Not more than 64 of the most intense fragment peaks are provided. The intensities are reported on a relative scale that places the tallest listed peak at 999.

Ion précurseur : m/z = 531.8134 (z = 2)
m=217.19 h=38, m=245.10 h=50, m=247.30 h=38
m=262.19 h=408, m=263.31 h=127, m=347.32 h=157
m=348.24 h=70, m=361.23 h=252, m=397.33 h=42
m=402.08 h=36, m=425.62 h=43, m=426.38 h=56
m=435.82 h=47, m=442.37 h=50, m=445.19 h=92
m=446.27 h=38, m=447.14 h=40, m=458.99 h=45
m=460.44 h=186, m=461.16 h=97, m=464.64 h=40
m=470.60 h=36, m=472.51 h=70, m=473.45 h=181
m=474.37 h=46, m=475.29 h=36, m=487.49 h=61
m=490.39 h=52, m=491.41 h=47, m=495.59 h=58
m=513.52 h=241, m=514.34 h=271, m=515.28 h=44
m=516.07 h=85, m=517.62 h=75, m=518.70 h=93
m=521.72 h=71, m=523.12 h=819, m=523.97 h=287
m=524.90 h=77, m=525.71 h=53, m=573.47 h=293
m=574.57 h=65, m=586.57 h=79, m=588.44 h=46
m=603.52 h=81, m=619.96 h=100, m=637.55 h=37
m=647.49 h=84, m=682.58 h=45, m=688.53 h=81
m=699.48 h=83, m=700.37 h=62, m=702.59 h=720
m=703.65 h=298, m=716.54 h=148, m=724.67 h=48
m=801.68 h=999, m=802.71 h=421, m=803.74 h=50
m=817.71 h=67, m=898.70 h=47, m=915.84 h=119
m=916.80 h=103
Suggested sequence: FNVELLSIK 0.99
PTMs: none
Matched intensity: 63%
Bonds covered: 6 of 8
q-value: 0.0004
Taxon: Selaginella moellendorffii
Precursor neutral mass: 1061.612 Da
Interpreted peaks: 801.68 -> y7+, 523.12 -> precursor-H2O++, 702.59 -> y6+, 802.71 -> y7+ 13C, 262.19 -> b2+, 703.65 -> y6+ 13C, 573.47 -> y5+, 361.23 -> b3+, 460.44 -> y4+, 473.45 -> b4-NH3+, 347.32 -> y3+, 716.54 -> b6+, 915.84 -> y8+, 699.48 -> b6-NH3+, 603.52 -> b5+, 688.53 -> a6+, 574.57 -> y5+ 13C, 490.39 -> b4+, 442.37 -> y4-H2O+, 245.10 -> b2-NH3+, 474.37 -> b4-NH3+ 13C

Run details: The analysed material came from Selaginella moellendorffii. Sample conditions: run type: fraction series; material: green tissue; extract: native protein extract, size exclusion chromatography; fraction: SEC fraction 33. Protein digestion was performed with trypsin. Instrument = Orbitrap Fusion Lumos. Fragments were measured at unit resolution, so match them within 0.5 m/z.